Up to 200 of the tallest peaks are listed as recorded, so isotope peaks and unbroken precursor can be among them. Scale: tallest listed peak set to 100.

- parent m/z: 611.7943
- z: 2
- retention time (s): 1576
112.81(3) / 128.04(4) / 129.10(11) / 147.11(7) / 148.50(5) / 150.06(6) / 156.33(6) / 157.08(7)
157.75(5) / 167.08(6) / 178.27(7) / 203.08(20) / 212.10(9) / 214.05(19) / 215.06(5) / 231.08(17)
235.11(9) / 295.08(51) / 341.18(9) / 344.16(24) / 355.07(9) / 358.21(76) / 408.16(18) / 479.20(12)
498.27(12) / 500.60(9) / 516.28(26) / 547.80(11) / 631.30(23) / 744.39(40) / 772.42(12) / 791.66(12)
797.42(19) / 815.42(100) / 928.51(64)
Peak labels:
- 147.11: y1 +K
- 358.21: y3 +PN
- 516.28: y5 +GT
- 631.30: y6 +D
- 744.39: y7 +L
- 815.42: y8 +A
- 928.51: y9 +I
- 295.08: b2 +M[Oxidation]M[Oxidation]
- 408.16: b3 +I
- 479.20: b4 +A
- 129.10: y1-18
- 341.18: y3-17
- 498.27: y5-18
- 797.42: y8-18
- 231.08: b2-64
- 344.16: b3-64
- 212.10: internal-PN
Top hit: M[Oxidation]M[Oxidation]IALDGTPNK (near certain)
PTMs: oxidation on M1 and oxidation on M2 | Precursor mass error: +0.6 ppm | Share of listed intensity explained: 77% | Cleavages seen: 7 of 10 | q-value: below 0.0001 | Measured neutral mass: 1221.574 Da

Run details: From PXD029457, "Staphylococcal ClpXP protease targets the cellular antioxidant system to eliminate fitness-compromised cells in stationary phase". The specimen is from Staphylococcus aureus. Cleavage enzyme: trypsin. What were the spectra measured on? Orbitrap Fusion Lumos.